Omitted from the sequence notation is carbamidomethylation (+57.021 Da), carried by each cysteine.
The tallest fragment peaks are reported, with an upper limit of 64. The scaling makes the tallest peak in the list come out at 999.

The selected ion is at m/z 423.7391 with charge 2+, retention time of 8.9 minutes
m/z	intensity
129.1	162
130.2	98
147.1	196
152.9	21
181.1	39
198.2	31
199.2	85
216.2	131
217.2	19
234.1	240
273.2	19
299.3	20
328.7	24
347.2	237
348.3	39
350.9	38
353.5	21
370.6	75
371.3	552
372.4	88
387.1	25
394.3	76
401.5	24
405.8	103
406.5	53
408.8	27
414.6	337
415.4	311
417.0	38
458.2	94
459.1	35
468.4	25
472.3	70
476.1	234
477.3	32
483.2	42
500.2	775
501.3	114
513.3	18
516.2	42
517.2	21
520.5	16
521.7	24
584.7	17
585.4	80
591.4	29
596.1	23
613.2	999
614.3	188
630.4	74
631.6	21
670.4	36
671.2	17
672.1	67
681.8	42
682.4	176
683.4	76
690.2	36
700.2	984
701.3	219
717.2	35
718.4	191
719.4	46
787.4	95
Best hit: RVDELSK
Posterior probability: 0.99
PTMs: none | Chemical formula: C35H63N11O13 | Calculated monoisotopic mass: 845.4607 Da | Mass error: +3.5 ppm | Intensity explained: 73% | Bond coverage: 6 of 6 | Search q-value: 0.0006 | Species: Trichococcus patagoniensis
Peak identities:
* 129.1 = a1 or y1-H2O
* 147.1 = y1
* 216.2 = y2-H2O
* 234.1 = y2
* 347.2 = y3
* 371.3 = b3
* 372.4 = b3 isotope
* 414.6 = parent-H2O++
* 458.2 = y4-H2O
* 459.1 = y4-H2O isotope
* 476.1 = y4
* 477.3 = y4 isotope
* 483.2 = b4-NH3
* 500.2 = b4
* 501.3 = b4 isotope
* 591.4 = y5
* 613.2 = b5
* 614.3 = b5 isotope
* 682.4 = b6-H2O
* 690.2 = y6
* 700.2 = b6
* 701.3 = b6 isotope

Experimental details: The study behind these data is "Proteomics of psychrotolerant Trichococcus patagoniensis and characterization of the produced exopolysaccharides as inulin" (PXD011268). Taxonomy: Trichococcus patagoniensis. Recorded for this sample: strain: DSM 18806T; material: cells; treatment: growth at 0 °C; extract: French press lysate, in-gel tryptic digest; fraction: gel slice b. Digestion: trypsin. Recorded with CID fragmentation (instrument: LTQ Orbitrap). MS2 resolution: low (0.5 m/z tolerance).